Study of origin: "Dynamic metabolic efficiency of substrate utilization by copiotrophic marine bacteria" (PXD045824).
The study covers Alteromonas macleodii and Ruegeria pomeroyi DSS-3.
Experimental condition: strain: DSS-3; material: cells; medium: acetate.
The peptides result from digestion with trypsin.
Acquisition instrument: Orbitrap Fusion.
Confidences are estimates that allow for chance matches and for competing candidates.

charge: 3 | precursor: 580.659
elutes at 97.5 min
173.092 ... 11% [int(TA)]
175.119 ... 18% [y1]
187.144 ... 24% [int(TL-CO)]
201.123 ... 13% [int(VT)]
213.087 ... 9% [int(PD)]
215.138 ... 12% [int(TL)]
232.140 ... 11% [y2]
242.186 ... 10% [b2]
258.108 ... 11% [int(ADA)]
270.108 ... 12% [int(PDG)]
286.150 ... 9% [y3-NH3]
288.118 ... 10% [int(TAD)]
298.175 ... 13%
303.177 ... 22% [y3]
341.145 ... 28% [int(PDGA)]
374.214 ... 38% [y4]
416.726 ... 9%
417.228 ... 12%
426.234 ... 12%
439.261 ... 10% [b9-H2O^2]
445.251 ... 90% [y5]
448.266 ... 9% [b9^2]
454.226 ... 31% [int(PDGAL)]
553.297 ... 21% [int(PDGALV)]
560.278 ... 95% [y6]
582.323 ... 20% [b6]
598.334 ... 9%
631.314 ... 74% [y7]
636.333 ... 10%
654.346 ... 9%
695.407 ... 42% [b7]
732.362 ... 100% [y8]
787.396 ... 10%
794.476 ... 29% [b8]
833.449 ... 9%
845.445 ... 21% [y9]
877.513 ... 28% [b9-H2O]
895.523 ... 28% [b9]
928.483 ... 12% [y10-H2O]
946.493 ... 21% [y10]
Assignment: KLPDGALVTLTADAAAGR - firm, 99%
Modified residues: none | Elemental formula: C75H130N22O25 | Share of listed intensity explained: 90% | Protein: Beta sliding clamp (dnaN, Q5LWV3) | Position in protein: 80-97 | Species: Ruegeria pomeroyi | Measured neutral mass: 1738.955 Da